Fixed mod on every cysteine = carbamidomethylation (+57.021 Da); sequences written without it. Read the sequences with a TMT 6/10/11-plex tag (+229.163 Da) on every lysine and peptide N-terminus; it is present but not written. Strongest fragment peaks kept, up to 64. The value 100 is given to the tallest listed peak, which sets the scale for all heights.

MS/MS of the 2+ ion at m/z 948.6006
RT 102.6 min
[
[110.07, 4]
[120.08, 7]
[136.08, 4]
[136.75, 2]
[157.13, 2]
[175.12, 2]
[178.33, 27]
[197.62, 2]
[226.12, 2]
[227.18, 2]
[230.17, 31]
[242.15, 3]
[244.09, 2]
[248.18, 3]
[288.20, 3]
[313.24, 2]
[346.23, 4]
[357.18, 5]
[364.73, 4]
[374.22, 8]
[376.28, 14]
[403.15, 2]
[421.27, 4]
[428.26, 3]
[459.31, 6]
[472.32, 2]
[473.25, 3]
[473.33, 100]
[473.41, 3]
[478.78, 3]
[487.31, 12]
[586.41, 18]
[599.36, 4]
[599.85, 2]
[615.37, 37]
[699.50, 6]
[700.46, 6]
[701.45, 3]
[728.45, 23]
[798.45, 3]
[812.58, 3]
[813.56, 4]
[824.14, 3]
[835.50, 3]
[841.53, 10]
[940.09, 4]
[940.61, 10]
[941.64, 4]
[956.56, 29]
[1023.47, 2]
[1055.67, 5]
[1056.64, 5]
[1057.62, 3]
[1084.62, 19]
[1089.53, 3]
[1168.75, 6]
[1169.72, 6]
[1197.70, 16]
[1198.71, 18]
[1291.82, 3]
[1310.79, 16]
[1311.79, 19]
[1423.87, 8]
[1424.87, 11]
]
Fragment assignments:
376.28,y1 +K
473.33,y2 +P
586.41,y3 +L
699.50,y4 +L
812.58,y5 +L
1055.67,y7 +DQ
1168.75,y8 +L
374.22,b2 +GS
487.31,b3 +L
615.37,b4 +Q
728.45,b5 +I
841.53,b6 +L
956.56,b7 +D
1084.62,b8 +Q
1197.70,b9 +L
1310.79,b10 +L
1423.87,b11 +L
346.23,a2
459.31,a3
940.09,precursor-NH3++
227.18,internal IL
242.15,internal LQ
244.09,internal DQ
357.18,internal LDQ
230.17,whole tag
1198.71,b9 iso1
1311.79,b10 iso1
1424.87,b11 iso1
Peptide: GSLQILDQLLLPK
How sure: firm, 99%
Chemical formula: C82[13C]8H156N18[15N]2O23
Monoisotopic mass: 1895.1861 Da
Source protein: Methylthioribose-1-phosphate isomerase (MRI1, Q9BV20)
Location: 11-23
Protein's organism: Homo sapiens
Stretches of unproven order: G1-S2

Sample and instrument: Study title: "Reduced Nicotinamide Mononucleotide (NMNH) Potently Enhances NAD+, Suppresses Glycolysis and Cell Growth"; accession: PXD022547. Sample: Homo sapiens. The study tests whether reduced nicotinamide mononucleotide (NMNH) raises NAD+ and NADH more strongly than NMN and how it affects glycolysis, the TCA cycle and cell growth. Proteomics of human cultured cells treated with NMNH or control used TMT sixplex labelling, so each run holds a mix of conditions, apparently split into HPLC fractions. Conditions of this sample: material: cultured cells. The protein sample was treated with trypsin for digestion. Precursors were fragmented using HCD; instrument: Orbitrap Fusion Lumos.